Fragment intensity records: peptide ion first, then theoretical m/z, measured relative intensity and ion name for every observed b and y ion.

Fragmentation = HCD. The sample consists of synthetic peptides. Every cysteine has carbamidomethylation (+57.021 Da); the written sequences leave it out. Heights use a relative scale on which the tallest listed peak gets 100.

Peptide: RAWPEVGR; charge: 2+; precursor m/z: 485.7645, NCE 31
175.119	58	y1+
228.146	8	b2+
232.140	6	y2+
256.142	3	b4++
320.664	5	b5++
331.209	78	y3+
414.225	24	b3+
557.304	54	y5+
640.320	100	b5+
739.389	25	b6+
743.383	41	y6+
796.410	30	b7+
814.421	76	y7+

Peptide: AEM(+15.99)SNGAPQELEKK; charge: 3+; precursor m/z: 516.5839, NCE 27
147.113	4	y1+
201.087	38	b2+
275.208	10	y2+
348.122	7	b3+
404.250	2	y3+
435.154	1	b4+
436.248	60	y7++
471.766	3	y8++
500.277	11	y9++
517.334	4	y4+
557.299	10	y10++
600.815	51	y11++
606.219	15	b6+
646.377	8	y5+
674.332	100	y12++
677.256	5	b7+
738.854	6	y13++
774.436	4	y6+
871.488	28	y7+
999.547	2	y9+
1113.590	1	y10+

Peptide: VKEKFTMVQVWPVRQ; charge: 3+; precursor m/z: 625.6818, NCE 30
147.076	7	y1+
228.171	5	b2+
250.153	10	y4++
303.178	3	y2+
343.193	8	y5++
357.213	3	b3+
402.246	4	y3+
432.736	3	b7++
482.270	8	b8++
485.308	3	b4+
499.299	100	y4+
546.299	15	b9++
595.834	6	b10++
632.377	2	b5+
685.378	62	y5+
688.873	3	b11++
733.424	3	b6+
784.446	31	y6+
824.437	2	y13++
864.465	11	b7+
888.485	1	y14++
912.505	14	y7+
963.533	12	b8+
1011.573	2	y8+
1091.592	8	b9+
1190.660	10	b10+

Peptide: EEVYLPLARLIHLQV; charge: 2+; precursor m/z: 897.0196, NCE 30
246.145	6	y2+
259.092	29	b2+
358.161	44	b3+
359.229	5	y3+
496.288	16	y4+
521.224	16	b4+
580.369	12	y10++
634.308	6	b5+
636.911	4	y11++
717.909	21	b12++
767.977	7	y13++
774.451	10	b13++
838.480	12	b14++
878.557	4	y7+
949.594	4	y8+
1159.731	100	y10+
1184.667	4	b10+
1272.815	15	y11+
1297.751	20	b11+
1434.810	8	b12+
1435.878	14	y12+
1547.894	5	b13+

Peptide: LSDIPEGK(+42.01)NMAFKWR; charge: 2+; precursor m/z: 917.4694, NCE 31
175.119	4	y1+
201.123	15	b2+
316.150	52	b3+
361.198	4	y2+
489.293	4	y3+
590.308	3	y9++
636.362	3	y4+
654.830	4	y10++
703.356	100	y11++
707.399	7	y5+
759.898	14	y12++
817.411	3	y13++
838.439	3	y6+
952.482	18	y7+
1122.588	4	y8+
1179.609	21	y9+
1308.652	14	y10+
1405.704	99	y11+

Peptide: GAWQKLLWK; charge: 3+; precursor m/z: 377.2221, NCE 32
129.066	66	b2+
147.113	84	y1+
315.145	34	b3+
333.192	100	y2+
446.276	53	y3+
501.300	13	y7++
536.819	8	y8++
559.360	50	y4+
687.455	39	y5+
815.514	24	y6+

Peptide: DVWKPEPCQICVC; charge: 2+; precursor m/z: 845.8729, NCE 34
179.048	100	y1+
215.103	16	b2+
278.117	33	y2+
401.182	14	b3+
438.148	15	y3+
529.277	4	b4+
551.232	4	y4+
626.330	3	b5+
627.303	5	b10++
707.318	2	b11++
755.372	19	b6+
852.425	2	b7+
936.374	7	y7+
1012.456	6	b8+
1140.514	13	b9+
1162.469	3	y9+
1253.598	8	b10+
1290.564	3	y10+
1413.629	2	b11+

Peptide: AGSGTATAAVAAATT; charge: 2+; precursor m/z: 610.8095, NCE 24
120.066	29	y1+
129.066	4	b2+
216.098	9	b3+
221.113	100	y2+
273.119	8	b4+
292.150	8	y3+
363.187	5	y4+
374.167	20	b5+
434.225	17	y5+
445.204	16	b6+
533.293	11	y6+
546.252	9	b7+
604.330	5	y7+
617.289	12	b8+
675.367	3	y8+
688.326	14	b9+
776.415	1	y9+
787.394	19	b10+
847.452	2	y10+
858.432	22	b11+
929.469	31	b12+
1000.506	31	b13+
1101.553	3	b14+

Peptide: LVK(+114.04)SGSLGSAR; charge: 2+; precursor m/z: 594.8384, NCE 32
175.119	3	y1+
213.160	10	b2+
246.156	2	y2+
333.188	1	y3+
390.210	10	y4+
455.298	18	b3+
488.762	52	y9++
503.294	5	y5+
538.296	16	y10++
542.330	2	b4+
590.326	7	y6+
647.347	36	y7+
734.379	100	y8+
976.517	60	y9+
1075.585	3	y10+

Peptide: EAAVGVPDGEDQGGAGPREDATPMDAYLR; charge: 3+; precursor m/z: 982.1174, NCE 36
175.119	42	y1+
201.087	34	b2+
272.124	32	b3+
288.203	5	y2+
371.193	2	b4+
428.214	22	b5+
451.266	6	y3+
522.303	100	y4+
527.282	2	b6+
637.330	5	y5+
767.870	1	y13++
768.371	6	y6+
796.384	4	b9+
831.899	2	y15++
832.387	2	b18++
860.410	4	y16++
865.424	21	y7+
888.920	6	y17++
952.950	40	y18++
966.471	5	y8+
1010.463	12	y19++
1037.508	31	y9+
1040.464	2	b22++
1103.495	37	y21++
1152.535	8	y10+
1161.009	7	y22++
1209.535	41	y23++
1281.578	3	y11+
1287.580	7	y25++
1337.114	1	y26++

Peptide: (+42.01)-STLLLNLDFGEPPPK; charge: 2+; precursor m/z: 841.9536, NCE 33
147.113	2	y1+
231.098	6	b2+
244.166	11	y2+
341.218	30	y3+
344.182	67	b3+
438.271	100	y4+
457.266	36	b4+
567.314	2	y5+
570.350	8	b5+
624.335	4	y6+
684.393	1	b6+
771.404	6	y7+
797.477	4	b7+
886.430	8	y8+
999.515	4	y9+
1113.557	8	y10+
1226.642	7	y11+
1339.726	2	y12+

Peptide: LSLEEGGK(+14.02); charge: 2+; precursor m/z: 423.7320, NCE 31
161.128	4	y1+
201.123	27	b2+
218.150	5	y2+
275.171	27	y3+
323.674	5	y6++
404.214	37	y4+
533.257	50	y5+
646.341	80	y6+
733.373	100	y7+